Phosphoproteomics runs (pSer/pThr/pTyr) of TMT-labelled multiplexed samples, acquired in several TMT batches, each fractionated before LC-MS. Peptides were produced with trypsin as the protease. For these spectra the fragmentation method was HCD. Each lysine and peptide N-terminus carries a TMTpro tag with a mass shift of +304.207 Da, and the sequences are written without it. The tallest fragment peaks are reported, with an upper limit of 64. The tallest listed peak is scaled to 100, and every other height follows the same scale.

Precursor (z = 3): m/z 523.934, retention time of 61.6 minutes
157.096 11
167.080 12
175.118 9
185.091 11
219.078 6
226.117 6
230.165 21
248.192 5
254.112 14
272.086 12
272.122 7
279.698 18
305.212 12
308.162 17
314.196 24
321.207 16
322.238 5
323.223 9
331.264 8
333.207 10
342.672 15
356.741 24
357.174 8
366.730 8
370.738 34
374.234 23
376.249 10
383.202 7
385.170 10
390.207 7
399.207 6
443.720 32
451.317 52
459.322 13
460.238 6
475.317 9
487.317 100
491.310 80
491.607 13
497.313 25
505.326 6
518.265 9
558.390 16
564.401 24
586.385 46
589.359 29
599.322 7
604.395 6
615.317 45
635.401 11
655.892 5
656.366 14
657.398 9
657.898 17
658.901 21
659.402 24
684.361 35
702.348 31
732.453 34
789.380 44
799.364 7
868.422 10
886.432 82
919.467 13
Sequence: S(ph)IVPSSPQSQR (98%)
Modifications: phosphorylation on S1
Backbone bonds with an ion: 7 of 10
Order not shown by the fragments: S1-V3, S9-Q10
Ion assignments: b2-H3PO4+ = 487.317, y8+ = 886.432, b3-H3PO4+ = 586.385, y5+ = 615.317, y7+ = 789.380, b3+ = 684.361, y8++ = 443.720, y6+ = 702.348, y5++ = 308.162, y6-H2O++ = 342.672, PSS-H2O internal = 254.112, a3+ = 656.366, intact tag = 305.212, y8-H2O+ = 868.422, y1+ = 175.118, y4+ = 518.265, y3+ = 390.207, PSS internal = 272.122